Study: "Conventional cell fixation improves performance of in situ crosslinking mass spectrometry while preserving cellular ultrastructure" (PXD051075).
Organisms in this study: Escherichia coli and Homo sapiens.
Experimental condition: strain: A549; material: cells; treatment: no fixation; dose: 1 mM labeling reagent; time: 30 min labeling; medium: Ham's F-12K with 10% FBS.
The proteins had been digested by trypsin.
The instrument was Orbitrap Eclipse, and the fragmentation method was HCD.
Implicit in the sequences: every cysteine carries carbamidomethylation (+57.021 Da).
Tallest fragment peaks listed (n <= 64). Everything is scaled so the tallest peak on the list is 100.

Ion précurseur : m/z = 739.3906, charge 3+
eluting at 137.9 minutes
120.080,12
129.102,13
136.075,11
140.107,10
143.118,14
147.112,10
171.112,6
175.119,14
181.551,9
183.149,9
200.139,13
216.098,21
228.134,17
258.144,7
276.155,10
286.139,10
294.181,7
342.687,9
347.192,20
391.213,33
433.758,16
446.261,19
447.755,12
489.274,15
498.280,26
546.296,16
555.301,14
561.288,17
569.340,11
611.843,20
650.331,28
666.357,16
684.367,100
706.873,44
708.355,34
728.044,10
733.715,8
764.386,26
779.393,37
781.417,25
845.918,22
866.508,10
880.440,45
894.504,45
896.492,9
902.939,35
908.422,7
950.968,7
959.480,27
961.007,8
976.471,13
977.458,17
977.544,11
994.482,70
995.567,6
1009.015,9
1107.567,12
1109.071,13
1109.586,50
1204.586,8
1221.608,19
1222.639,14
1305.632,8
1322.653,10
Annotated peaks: y1 +K 147.112, y2 +E 276.155, y3 +A 347.192, y4 +V 446.261, y5 +D 561.288, y6 +F 708.355, y7 +A 779.393, y8 +T 880.440, y9 +N 994.482, y10 +L 1107.567, y11 +N 1221.608, y12 +T 1322.653, b4 569.340, b5 +D 684.367, b5(2+) 342.687, b6 +P 781.417, b6(2+) 391.213, b7 +L 894.504, b7(2+) 447.755, b8(2+) +T 498.280, b9 +N 1109.586, b9(2+) 555.301, b10(2+) +L 611.843, y1-H2O 129.102, y2-H2O 258.144, y9-H2O 976.471, y9-NH3 977.458, y11-NH3 1204.586, y12-NH3 1305.632, b5-H2O 666.357, b6-NH3 764.386, b8-H2O 977.544, b8-H2O(2+) 489.274, b9-H2O(2+) 546.296, a7 866.508, precursor-NH3(3+) 733.715, int VA-CO 143.118, int VA 171.112, int NL-CO 200.139, int TN 216.098, int NL 228.134, int DVA 286.139, imm. F 120.080
Top candidate: LRK(prop)DDPLTNLNTAFDVAEK (confidence 90%)
Formula: C97H158N26O33
Backbone bonds with an ion: 15 of 18
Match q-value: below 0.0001
Organism: Homo sapiens
Neutral mass: 2215.150 Da
Residues the ladder does not order: L1-D4